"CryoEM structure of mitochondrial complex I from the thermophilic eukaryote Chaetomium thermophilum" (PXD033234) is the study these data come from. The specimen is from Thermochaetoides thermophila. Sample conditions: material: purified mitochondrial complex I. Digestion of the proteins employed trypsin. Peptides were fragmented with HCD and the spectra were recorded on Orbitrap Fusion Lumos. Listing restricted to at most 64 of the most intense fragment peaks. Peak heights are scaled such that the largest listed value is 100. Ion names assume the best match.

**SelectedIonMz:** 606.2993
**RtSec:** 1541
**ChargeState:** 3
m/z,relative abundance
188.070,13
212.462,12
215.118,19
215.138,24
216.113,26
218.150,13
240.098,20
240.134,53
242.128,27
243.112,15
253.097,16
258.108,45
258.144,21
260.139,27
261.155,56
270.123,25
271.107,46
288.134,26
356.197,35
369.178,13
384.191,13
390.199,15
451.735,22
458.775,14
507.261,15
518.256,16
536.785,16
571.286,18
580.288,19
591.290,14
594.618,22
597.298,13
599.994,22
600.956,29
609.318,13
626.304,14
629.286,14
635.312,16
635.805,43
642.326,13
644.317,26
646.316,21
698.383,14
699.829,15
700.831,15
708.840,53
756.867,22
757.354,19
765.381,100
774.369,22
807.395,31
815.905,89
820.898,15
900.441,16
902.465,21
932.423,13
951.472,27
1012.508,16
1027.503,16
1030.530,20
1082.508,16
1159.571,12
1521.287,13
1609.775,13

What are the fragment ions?
  765.381 y12++
  815.905 y13++
  261.155 y2
  240.134 internal-EK-H2O
  708.840 y11++
  258.108 internal-EQ
  635.805 y10-NH3++
  807.395 y13-NH3++
  260.139 a2
  288.134 b2
  644.317 y10++
  270.123 b2-H2O
  215.138 internal-TL
  756.867 y12-NH3++
  451.735 y7++
  774.369 y6
  646.316 y5
  902.465 y7
  258.144 internal-EK
  1030.530 y8
  240.098 internal-EQ-H2O
  757.354 y6-NH3
  580.288 y9++
  571.286 y9-H2O++
  518.256 y4
  635.312 y10-H2O++
  1012.508 y8-H2O
  699.829 y11-H2O++
  390.199 y3
  629.286 y5-NH3
  1159.571 y9

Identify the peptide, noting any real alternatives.
WTLEQEQKQQQEKN
Confidence in the match: 0.99

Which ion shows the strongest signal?
The peak at m/z 765.381 comes from y12++, that is, the last 12 residues (LEQEQKQQQEKN), charge 2+.